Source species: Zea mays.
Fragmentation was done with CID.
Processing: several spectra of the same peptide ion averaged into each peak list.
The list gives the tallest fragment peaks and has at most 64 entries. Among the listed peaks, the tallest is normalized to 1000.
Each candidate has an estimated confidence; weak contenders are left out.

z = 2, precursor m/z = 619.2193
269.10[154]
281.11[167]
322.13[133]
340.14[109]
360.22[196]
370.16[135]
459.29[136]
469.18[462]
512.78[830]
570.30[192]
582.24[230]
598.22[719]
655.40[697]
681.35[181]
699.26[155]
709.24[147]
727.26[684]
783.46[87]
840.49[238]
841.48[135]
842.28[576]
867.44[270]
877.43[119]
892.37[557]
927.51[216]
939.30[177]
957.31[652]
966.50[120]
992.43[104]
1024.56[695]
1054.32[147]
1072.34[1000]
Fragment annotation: 281.11 (y2), 269.10 (b2), 340.14 (b3), 469.18 (b4), 598.22 (b5), 727.26 (b6), 842.28 (b7), 957.31 (b8), 1072.34 (b9), 322.13 (b3-18), 709.24 (b6-18), 939.30 (b8-18), 1054.32 (b9-18), 699.26 (a6)
Candidate: HMAEEEDDDF (secure, 99%)
Mods: none
Calculated monoisotopic mass: 1236.4241 Da